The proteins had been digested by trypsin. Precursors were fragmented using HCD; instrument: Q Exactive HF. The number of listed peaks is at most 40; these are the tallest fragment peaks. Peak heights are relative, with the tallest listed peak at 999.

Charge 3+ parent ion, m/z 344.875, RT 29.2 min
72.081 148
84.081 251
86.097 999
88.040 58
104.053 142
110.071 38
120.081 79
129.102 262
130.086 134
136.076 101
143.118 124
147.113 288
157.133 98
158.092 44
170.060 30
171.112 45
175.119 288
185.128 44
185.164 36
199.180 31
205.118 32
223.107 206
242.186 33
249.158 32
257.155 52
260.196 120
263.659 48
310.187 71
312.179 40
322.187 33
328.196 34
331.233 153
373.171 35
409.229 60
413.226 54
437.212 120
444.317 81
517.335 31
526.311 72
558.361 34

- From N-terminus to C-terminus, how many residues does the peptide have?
  9 residues in total.

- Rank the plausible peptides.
  IKSEMLAIK [0.99]

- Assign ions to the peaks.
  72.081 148 ?
84.081 251 imm K-NH3
86.097 999 imm L/I
88.040 58 ?
104.053 142 imm M
110.071 38 ?
120.081 79 ?
129.102 262 y_1-H2O
130.086 134 y_1-NH3
136.076 101 ?
143.118 124 ?
147.113 288 y_1
157.133 98 int(LA-CO)
158.092 44 ?
170.060 30 ?
171.112 45 ?
175.119 288 ?
185.128 44 int(LA)
185.164 36 ?
199.180 31 ?
205.118 32 ?
223.107 206 ?
242.186 33 b_2
249.158 32 ?
257.155 52 ?
260.196 120 y_2
263.659 48 ?
310.187 71 ?
312.179 40 ?
322.187 33 ?
328.196 34 ?
331.233 153 y_3
373.171 35 ?
409.229 60 ?
413.226 54 ?
437.212 120 ?
444.317 81 y_4
517.335 31 ?
526.311 72 ?
558.361 34 ?